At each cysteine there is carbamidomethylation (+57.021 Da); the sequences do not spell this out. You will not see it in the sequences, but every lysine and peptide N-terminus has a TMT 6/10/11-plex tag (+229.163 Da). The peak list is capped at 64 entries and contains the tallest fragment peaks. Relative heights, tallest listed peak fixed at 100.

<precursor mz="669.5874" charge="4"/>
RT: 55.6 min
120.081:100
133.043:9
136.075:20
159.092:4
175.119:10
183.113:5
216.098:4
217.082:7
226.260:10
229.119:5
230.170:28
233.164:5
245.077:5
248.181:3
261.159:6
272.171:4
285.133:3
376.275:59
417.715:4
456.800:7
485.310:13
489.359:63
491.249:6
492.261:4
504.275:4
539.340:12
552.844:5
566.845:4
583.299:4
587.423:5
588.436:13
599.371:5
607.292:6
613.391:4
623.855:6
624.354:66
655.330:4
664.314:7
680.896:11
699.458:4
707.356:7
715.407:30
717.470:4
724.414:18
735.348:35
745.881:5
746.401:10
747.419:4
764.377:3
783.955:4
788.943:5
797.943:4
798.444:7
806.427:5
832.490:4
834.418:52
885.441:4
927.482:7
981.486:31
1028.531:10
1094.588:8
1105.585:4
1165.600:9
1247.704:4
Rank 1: FDDGAVFLAACSSGDTDEVLK (0.99)
PTMs: only the fixed ones
Elemental formula: C111[13C]8H185N25[15N]2O40S
Share of listed intensity explained: 56%
Backbone bonds with an ion: 12 of 20
Measured neutral mass: 2674.320 Da
Order not fixed by the main ion series: F1-D2, L8-A9, A10-S13, G14-T16, E18-V19
Fragment annotation: imm F at 120.081, imm C(cam) at 133.043, internal-DT at 217.082, internal-EV at 229.119, whole tag at 230.170, internal-FL-CO at 233.164, internal-DE at 245.077, internal-FL at 261.159, y(1) at 376.275, y(2) at 489.359, b(2) at 492.261, b(3) at 607.292, b(4) at 664.314, y(4)-H2O at 699.458, a(5) at 707.356, y(4) at 717.470, b(5) at 735.348, a(6) at 806.427, y(5) at 832.490, b(6) at 834.418, b(7) at 981.486, y(8) at 1105.585, b(9) at 1165.600

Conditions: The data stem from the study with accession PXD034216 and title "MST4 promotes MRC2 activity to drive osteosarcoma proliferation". Sample source (organism): Homo sapiens. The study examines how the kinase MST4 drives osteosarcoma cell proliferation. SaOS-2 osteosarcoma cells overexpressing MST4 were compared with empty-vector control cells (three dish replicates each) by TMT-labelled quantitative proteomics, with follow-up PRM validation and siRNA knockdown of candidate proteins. Conditions of this sample: strain: SaOS-2; material: osteosarcoma cells; tmt mix: MST4 overexpression and empty vector control, three replicates each. The digesting enzyme was trypsin. Note that the data were acquired on Orbitrap Fusion with HCD fragmentation.